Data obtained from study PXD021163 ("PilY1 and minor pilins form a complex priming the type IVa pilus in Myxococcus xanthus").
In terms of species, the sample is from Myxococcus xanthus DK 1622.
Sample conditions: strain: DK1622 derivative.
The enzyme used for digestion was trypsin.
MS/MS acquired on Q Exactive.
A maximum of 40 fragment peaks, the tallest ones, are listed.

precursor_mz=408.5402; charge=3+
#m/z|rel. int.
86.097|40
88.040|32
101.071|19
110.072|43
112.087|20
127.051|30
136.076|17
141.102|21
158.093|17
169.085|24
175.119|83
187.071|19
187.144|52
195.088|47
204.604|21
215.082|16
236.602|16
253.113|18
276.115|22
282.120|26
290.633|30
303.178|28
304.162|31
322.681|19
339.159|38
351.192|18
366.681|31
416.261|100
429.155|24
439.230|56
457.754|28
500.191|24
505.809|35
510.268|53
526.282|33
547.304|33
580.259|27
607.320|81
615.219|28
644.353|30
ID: GDHRNPMLQR, probability 0.99
Mods: none
Elemental formula: C49H82N20O15S
Explained intensity: 50%
Backbone bonds with an ion: 7 of 9
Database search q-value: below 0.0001
Protein: Threonine--tRNA ligase (thrS, Q1D6E3)
Residues: 213-222
Assignments: y1 = 175.12, y2 = 303.18, y3 = 416.26, y4 = 547.30, y5 = 644.35, y5++ = 322.68, y7++ = 457.75, y8++ = 526.28, y8+++ = 351.19, b5 = 580.26, b5++ = 290.63, b6++ = 339.16, y1-NH3 = 158.09, a3 = 282.12, immonium L/I = 86.10, immonium D = 88.04, immonium Q = 101.07, immonium H = 110.07, immonium R-NH3 = 112.09
Looks chimeric with: GHSM[+15.9949]ADPATYR [z=3] - b2 = 195.09, b4 = 429.16, y3 = 439.23, b5 = 500.19, y4 = 510.27, y5 = 607.32, b6 = 615.22